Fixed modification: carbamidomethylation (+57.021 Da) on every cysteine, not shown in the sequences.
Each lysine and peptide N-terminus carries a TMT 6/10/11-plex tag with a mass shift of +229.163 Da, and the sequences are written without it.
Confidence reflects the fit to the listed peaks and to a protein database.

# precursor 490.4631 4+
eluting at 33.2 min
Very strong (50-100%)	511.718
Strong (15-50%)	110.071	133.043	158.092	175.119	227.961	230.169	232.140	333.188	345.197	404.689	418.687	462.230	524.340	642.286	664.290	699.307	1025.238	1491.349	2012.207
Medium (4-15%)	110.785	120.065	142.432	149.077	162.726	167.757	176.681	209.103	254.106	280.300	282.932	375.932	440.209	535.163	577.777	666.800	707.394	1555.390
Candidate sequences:
1. DCHGHADICDSETGR [99%]
Modifications: only the fixed ones
Calculated monoisotopic mass: 1957.8210 Da
Error: +1.2 ppm
Matched intensity: 55%
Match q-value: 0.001
From protein: Laminin subunit gamma-1 (LanB2, P15215)
Measured neutral mass: 1957.823 Da
Termini: one end was not made by the enzyme
Stretches of unproven order: C2-H3, A6-D7, I8-C9, D10-S11
Peaks accounted for: 110.07 -> immonium H | 133.04 -> immonium C(cam) | 158.09 -> y1-NH3 | 175.12 -> y1 | 209.10 -> int. HA | 230.17 -> cleaved tag | 232.14 -> y2 | 333.19 -> y3 | 345.20 -> b1 | 418.69 -> b5(2+) | 462.23 -> y4 | 511.72 -> b7(2+) | 642.29 -> b3 | 664.29 -> y6 | 699.31 -> b4

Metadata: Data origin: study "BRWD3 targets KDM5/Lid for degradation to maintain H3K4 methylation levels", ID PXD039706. Species sampled: Drosophila melanogaster. Experimental condition: material: embryos; time: 18-24 h after egg laying; extract: anti-HA immunoprecipitation; mixed conditions: BRWD3-HA IP and Oregon-R control IP, 3 replicates each. Proteolytic enzyme: trypsin. Acquired on Orbitrap Fusion with HCD.